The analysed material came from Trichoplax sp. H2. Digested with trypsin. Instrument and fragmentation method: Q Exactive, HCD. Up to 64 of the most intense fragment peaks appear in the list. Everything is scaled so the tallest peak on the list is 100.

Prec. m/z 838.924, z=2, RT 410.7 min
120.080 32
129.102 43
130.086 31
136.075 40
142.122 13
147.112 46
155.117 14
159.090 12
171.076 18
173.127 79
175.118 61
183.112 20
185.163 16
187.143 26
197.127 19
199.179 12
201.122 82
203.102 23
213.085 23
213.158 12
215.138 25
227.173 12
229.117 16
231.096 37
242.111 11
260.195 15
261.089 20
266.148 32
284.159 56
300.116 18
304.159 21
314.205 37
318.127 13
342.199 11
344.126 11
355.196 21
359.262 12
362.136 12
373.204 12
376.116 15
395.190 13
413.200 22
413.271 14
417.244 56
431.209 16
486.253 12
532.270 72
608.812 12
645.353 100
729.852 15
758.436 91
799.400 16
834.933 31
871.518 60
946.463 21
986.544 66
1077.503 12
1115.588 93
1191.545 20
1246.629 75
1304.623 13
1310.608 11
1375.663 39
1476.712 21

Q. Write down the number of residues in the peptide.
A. The peptide has 14 residues.

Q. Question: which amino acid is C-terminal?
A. That is lysine (K).

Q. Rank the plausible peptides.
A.
  LTSALNMFENYFVK, probability 0.99

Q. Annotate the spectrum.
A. 120.080 imm. F, 129.102 y1-18, 130.086 y1-17, 136.075 imm. Y, 147.112 y1, 187.143 a2, 197.127 b2-18, 215.138 b2, 284.159 b3-18, 355.196 b4-18, 373.204 b4, 799.400 y6, 946.463 y7, 1077.503 y8, 1191.545 y9, 1304.623 y10, 1375.663 y11

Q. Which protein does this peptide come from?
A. glutathione transferase (TRIADDRAFT_59204, B3S557, Trichoplax adhaerens), residues 141 to 154.